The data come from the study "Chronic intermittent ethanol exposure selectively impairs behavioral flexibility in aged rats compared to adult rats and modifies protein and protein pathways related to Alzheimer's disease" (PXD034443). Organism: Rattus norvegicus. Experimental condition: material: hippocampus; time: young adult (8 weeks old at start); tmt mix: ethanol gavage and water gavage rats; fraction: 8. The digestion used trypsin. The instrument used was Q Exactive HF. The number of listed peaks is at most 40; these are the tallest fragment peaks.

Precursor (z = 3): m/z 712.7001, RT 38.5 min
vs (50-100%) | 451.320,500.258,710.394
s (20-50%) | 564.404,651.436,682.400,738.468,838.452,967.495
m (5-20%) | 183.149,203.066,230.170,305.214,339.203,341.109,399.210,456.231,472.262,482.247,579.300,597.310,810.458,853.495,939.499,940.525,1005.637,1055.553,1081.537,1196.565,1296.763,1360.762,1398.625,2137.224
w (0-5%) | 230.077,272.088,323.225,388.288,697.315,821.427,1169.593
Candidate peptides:
1. RQNTPLQENDSDSSLK(tmtpro) (0.99)
Molecular formula: C81[13C]7H147N25[15N]2O34; Error: +0.3 ppm; Share of listed intensity explained: 88%; From protein: LIM and calponin homology domains 1 (Limch1, A0A8I5XVC5); Residues: 1345-1360; Taxon: Rattus norvegicus; Neutral mass: 2135.078 Da
Ions assigned:
mz,ion
203.066,DS internal
230.077,ND internal
305.214,tag ion
339.203,PLQ internal
399.210,b3
451.320,y1
472.262,a4
482.247,b4-H2O
500.258,b4
564.404,y2
579.300,b5-H2O
597.310,b5
651.436,y3
682.400,a6
697.315,PLQEND internal
710.394,b6
738.468,y4
810.458,a7
821.427,b7-NH3
838.452,b7
853.495,y5
939.499,a8
940.525,y6
967.495,b8
1055.553,y7
1081.537,b9
1169.593,y8
1196.565,b10
1398.625,b12